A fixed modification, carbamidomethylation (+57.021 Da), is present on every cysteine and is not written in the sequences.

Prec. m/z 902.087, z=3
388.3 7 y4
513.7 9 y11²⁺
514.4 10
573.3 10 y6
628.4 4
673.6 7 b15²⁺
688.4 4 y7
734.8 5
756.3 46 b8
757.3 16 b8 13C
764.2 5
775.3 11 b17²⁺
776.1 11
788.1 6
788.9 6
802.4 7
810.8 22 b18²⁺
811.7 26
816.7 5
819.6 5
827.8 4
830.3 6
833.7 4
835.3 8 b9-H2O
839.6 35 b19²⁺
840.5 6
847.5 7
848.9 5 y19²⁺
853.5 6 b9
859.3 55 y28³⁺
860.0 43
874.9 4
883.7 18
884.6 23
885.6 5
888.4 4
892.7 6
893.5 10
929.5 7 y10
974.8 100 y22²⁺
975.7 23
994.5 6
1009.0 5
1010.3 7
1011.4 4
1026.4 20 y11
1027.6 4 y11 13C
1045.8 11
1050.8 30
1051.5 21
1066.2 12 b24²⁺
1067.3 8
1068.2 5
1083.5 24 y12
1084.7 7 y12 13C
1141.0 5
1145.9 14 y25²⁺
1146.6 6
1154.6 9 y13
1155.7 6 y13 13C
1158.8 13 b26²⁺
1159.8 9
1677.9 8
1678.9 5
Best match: GAP[Oxidation]GDRGEPGPP[Oxidation]GPAGFAGPP[Oxidation]GADGQPGAK[Oxidation] as its M+1 isotope
Confidence: 0.25
Competing matches: GAP[Oxidation]GDRGEPGPPGP[Oxidation]AGFAGPP[Oxidation]GADGQPGAK[Oxidation] as its M+1 isotope (0.25); GAP[Oxidation]GDRGEPGP[Oxidation]PGPAGFAGPP[Oxidation]GADGQPGAK[Oxidation] as its M+1 isotope (0.10); GAP[Oxidation]GDRGEP[Oxidation]GPPGPAGFAGPP[Oxidation]GADGQPGAK[Oxidation] as its M+1 isotope (0.05)
Same sequence; the site is what is uncertain.
Precursor neutral mass: 2703.239 Da (M+1 peak)

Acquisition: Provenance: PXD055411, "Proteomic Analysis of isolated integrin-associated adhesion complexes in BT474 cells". In terms of species, the sample is from Homo sapiens. Recorded for this sample: strain: BT474; material: isolated integrin-associated adhesion complexes. The mass spectrometer used for acquisition was LTQ FT. MS2 resolution: low (0.5 m/z tolerance).